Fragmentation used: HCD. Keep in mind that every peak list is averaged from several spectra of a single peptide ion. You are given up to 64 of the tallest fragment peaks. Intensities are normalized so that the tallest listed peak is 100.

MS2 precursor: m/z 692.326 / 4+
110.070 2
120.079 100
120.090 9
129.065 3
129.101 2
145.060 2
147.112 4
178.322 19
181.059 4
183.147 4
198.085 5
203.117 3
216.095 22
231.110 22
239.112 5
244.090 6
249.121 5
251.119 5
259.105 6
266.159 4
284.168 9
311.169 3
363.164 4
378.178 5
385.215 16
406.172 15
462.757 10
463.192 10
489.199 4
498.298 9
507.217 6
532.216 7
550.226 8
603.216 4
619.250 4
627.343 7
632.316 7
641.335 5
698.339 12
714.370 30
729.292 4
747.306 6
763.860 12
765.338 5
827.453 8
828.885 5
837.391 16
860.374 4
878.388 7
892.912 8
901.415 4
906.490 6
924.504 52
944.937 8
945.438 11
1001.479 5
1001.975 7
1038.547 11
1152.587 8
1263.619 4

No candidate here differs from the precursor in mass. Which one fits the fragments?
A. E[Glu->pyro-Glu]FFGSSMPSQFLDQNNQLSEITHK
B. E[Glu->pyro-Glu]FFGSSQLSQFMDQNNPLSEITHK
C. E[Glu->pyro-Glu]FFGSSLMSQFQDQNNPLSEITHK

Choice B (E[Glu->pyro-Glu]FFGSSQLSQFMDQNNPLSEITHK). The matched b and y ions number 12 for A, 22 for B and 16 for C.

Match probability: 99%
Ion assignments: 147.112 y1, 284.168 y2, 385.215 y3, 498.298 y4, 627.343 y5, 714.370 y6, 827.453 y7, 924.504 y8, 462.757 y8++, 1038.547 y9, 1152.587 y10, 698.339 y12++, 763.860 y13++, 837.391 y14++, 901.415 y15++, 944.937 y16++, 1001.479 y17++, 259.105 b2, 406.172 b3, 463.192 b4, 550.226 b5, 878.388 b8, 129.101 y1-H2O, 266.159 y2-H2O, 906.490 y8-H2O, 1263.619 y11-NH3, 632.316 y11-NH3++, 828.885 y14-NH3++, 892.912 y15-NH3++, 532.216 b5-H2O, 619.250 b6-H2O, 747.306 b7-H2O, 231.110 a2, 378.178 a3, 145.060 int GS, 198.085 int SQ-H2O, 216.095 int SQ, 239.112 int TH, 244.090 int DQ, 363.164 int SQF, 641.335 int PLSEIT, 110.070 imm(H), 120.079 imm(F), 945.438 y16++ isotope, 1001.975 y17++ isotope